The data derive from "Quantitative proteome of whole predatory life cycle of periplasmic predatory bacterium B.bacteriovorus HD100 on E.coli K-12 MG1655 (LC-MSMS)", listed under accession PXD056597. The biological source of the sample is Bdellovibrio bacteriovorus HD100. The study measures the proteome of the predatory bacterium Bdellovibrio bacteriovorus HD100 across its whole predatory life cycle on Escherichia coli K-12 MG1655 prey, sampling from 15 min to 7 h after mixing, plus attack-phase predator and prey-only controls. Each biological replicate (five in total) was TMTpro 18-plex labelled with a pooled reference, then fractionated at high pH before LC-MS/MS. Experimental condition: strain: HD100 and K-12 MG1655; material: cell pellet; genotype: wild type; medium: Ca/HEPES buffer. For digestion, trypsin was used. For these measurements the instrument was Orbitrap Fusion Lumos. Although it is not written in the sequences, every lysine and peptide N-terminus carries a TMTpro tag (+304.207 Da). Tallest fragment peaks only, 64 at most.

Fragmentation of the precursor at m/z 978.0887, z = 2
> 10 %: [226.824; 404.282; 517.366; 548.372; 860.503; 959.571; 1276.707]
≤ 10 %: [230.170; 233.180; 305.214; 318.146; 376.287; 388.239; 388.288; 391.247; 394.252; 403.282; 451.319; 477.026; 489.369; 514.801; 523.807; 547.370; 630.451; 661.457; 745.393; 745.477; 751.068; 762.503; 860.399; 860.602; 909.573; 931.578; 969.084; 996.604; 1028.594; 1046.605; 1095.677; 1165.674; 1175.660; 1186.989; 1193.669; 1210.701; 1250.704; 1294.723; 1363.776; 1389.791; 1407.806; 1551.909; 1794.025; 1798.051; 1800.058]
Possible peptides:
1. VLLDDVSFTIPK: confident
Calculated mass: 1954.1636 Da | Explained intensity: 82% | Cleavages seen: 11 of 11 | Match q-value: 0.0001 | Source protein: Energy-dependent translational throttle protein EttA (ettA, Q6MNC7) | Protein positions: 341-352 | Protein's organism: Bdellovibrio bacteriovorus | Order not shown by the fragments: none
Explained peaks:
mz,ion
548.372,y2
860.503,b5
404.282,b1
1276.707,b9-H2O
517.366,b2
959.571,b6
1389.791,b10-H2O
1294.723,b9
745.477,b4
1046.605,b7
630.451,b3
1407.806,b10
451.319,y1
661.457,y3
1175.660,b8-H2O
305.214,whole tag
762.503,y4
376.287,a1
1028.594,b7-H2O
1193.669,b8
996.604,y6
909.573,y5
969.084,precursor-H2O²⁺
1210.701,y8
1095.677,y7
1165.674,a8
931.578,a6
489.369,a2